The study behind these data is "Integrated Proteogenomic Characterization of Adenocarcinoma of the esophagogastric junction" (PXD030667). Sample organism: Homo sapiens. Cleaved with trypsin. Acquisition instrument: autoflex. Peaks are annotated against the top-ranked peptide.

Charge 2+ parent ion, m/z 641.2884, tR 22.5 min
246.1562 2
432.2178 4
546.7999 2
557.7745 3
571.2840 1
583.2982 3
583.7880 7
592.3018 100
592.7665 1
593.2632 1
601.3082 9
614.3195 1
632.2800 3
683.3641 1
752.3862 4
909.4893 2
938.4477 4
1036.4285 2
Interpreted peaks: 246.1562 y(2); 432.2178 y(4); 592.7665 y(10)^2+; 683.3641 b(6); 1036.4285 b(9); 614.3195 y(6)-H3PO4; 752.3862 b(7)-H3PO4; 938.4477 b(9)-H3PO4; 592.3018 p-H3PO4^2+; 593.2632 y(10)^2+ 13C
Interpretation: PC[Carbamidomethyl]GVRLS[Phospho]GEAR (99%)
Mods: carbamidomethylation on C2 and phosphorylation on S7
Formula: C48H85N18O19PS
Calculated monoisotopic mass: 1280.5697 Da
Precursor mass error: -5.8 ppm
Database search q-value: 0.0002
From protein: Proteasome activator complex subunit 2 (PSME2, Q9UL46)
Position in protein: 4-14
Taxon: Homo sapiens
Observed mass: 1280.562 Da
Order taken from the database: C2-L6, G8-E9, A10-R11